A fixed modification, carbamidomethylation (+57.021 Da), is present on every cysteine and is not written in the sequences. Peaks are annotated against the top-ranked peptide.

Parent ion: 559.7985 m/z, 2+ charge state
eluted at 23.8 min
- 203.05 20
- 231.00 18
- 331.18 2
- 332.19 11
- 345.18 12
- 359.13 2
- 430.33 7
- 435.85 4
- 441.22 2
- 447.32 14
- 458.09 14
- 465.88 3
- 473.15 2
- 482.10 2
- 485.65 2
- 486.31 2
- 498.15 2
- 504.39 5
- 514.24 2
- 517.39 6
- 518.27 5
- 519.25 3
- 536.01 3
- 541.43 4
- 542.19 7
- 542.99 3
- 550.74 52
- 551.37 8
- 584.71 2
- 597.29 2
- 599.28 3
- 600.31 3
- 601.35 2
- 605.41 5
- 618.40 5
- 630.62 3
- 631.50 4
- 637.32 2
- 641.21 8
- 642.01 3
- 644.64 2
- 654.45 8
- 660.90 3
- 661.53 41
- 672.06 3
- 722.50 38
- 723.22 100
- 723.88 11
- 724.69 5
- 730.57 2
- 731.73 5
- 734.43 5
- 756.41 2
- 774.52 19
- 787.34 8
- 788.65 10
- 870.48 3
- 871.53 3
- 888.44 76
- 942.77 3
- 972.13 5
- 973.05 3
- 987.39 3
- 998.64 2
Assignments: y8 at 888.44 | precursor-H2O++ at 550.74 | y6 at 661.53 | a2 at 203.05 | y7 at 774.52 | b2 at 231.00 | b4 at 458.09 | y4 at 447.32 | b3 at 345.18 | y3 at 332.19 | b6-H2O at 654.45 | b7 at 787.34 | y8-NH3 at 871.53 | y9 at 987.39 | y8-H2O at 870.48 | y7-H2O at 756.41 | b4-NH3 at 441.22
Match: MVNLTIDGQK
Reliability: 99%
PTMs: none
Elemental formula: C47H83N13O16S
Monoisotopic mass: 1117.5801 Da
Share of listed intensity explained: 50%
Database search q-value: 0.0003
Protein: Formate dehydrogenase subunit alpha (fdhF, A0A1F2PKE7)
Order taken from the database: T5-I6, G8-K10

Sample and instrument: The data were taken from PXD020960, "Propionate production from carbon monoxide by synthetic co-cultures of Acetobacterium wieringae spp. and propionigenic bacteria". Organisms in this study: Acetobacterium wieringae and Anaerotignum neopropionicum DSM 3847. Experimental condition: strain: Acetobacterium wieringae strain JM + Anaerotignum neopropionicum DSM 3847; material: cell pellet; treatment: carbon monoxide with 20 mM acetate; medium: basal medium with 1 mM formate, 0.1 g/L yeast extract, 20 mM acetate, CO/N2/CO2 (50:30:20) headspace; time: day 4; extract: SDS lysate, in-gel trypsin digest; fraction: gel slice 1. Enzyme: trypsin. For these measurements the instrument was LTQ Orbitrap and fragmentation was done by CID. Fragments were measured at unit resolution, so match them within 0.5 m/z.